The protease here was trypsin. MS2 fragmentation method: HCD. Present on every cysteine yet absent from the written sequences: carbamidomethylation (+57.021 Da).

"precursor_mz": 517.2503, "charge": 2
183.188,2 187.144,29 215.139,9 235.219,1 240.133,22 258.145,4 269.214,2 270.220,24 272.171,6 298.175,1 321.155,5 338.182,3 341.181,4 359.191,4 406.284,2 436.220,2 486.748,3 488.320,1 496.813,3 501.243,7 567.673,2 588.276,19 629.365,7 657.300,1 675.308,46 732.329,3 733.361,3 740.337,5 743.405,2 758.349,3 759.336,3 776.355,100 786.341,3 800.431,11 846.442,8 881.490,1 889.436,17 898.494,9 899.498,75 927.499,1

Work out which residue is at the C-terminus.
R, arginine.

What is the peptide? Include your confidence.
* [+43.0058]-TITSSYYR: 99%

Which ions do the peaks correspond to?
m/z 776.355: y6+
m/z 675.308: y5+
m/z 187.144: internal IT-CO
m/z 240.133: b2-H2O+
m/z 588.276: y4+
m/z 889.436: y7+
m/z 215.139: internal IT
m/z 501.243: y3+
m/z 321.155: y2-NH3+
m/z 258.145: b2+
m/z 359.191: b3+
m/z 341.181: b3-H2O+
m/z 758.349: y6-H2O+
m/z 759.336: y6-NH3+
m/z 338.182: y2+
m/z 436.220: y7-H2O++
m/z 657.300: y5-H2O+